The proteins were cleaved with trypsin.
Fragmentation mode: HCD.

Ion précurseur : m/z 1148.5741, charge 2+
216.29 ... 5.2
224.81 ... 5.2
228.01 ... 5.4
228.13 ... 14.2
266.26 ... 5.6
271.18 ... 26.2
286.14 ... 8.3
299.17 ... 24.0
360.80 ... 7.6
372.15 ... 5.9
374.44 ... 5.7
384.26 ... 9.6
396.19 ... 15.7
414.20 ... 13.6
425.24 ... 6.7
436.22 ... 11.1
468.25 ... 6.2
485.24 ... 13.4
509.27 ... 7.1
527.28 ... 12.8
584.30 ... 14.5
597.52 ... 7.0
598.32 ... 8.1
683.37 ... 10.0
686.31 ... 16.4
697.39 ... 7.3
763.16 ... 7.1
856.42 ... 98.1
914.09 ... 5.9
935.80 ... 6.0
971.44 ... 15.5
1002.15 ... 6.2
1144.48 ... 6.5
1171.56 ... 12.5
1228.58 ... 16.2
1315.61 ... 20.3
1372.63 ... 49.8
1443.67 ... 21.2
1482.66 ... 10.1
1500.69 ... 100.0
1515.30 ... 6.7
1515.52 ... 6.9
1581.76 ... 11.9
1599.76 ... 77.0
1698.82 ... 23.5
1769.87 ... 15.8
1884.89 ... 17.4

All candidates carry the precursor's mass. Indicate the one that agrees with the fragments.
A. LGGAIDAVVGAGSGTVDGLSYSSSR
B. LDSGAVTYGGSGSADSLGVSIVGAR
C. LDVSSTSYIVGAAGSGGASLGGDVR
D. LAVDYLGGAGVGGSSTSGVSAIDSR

A, LGGAIDAVVGAGSGTVDGLSYSSSR. Matched b and y ions: 19 for A, 0 for B, 0 for C and 0 for D.

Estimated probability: 0.99
Fragment annotation: 436.22 = y4, 686.31 = y6, 856.42 = y8, 971.44 = y9, 1171.56 = y11, 1228.58 = y12, 1315.61 = y13, 1372.63 = y14, 1443.67 = y15, 1500.69 = y16, 1599.76 = y17, 1698.82 = y18, 1769.87 = y19, 1884.89 = y20, 228.13 = b3, 299.17 = b4, 527.28 = b6, 598.32 = b7, 697.39 = b8, 1581.76 = y17-H2O, 509.27 = b6-H2O, 271.18 = a4, 286.14 = internal DAV